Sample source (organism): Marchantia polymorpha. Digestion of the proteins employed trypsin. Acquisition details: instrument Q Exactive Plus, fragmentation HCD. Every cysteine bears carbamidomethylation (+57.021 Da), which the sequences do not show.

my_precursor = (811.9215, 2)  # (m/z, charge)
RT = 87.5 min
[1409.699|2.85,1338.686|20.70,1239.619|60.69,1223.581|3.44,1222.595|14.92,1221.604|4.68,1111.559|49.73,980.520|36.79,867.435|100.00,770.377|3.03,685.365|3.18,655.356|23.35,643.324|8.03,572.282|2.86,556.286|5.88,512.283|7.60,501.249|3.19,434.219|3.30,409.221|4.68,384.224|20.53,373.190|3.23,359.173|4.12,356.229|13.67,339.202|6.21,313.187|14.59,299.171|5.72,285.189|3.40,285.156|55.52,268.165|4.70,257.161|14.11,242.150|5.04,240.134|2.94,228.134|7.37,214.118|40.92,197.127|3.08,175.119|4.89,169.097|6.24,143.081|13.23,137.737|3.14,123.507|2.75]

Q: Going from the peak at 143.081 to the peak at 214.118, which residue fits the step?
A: A difference of 71.037 is observed; it matches alanine (A), residue mass 71.037.

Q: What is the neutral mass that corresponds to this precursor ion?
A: It comes to 1621.828 Da, via (m/z − 1.00728) × 2.

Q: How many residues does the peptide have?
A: 15 residues in total.

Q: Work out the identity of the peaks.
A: 143.08: b2; 175.12: y1; 214.12: b3; 228.13: VQ internal; 242.15: AAV internal; 257.16: a4; 285.16: b4; 299.17: AVQ internal; 313.19: AAAV internal; 356.23: a5; 359.17: VQM internal; 373.19: QML internal; 384.22: b5; 409.22: y3; 434.22: y7^2; 512.28: b6; 556.29: y4; 643.32: b7; 655.36: y5; 770.38: y6; 867.44: y7; 980.52: y8; 1111.56: y9; 1221.60: y10-H2O; 1222.60: y10-NH3; 1239.62: y10; 1338.69: y11

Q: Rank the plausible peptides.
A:
1. AAAAVQMLPDVFYAR, high, 99%

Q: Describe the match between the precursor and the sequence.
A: Against the calculated m/z of 811.9216, the error is -0.1 ppm.

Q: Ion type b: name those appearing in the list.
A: b2, b3, b4, b5, b6 and b7.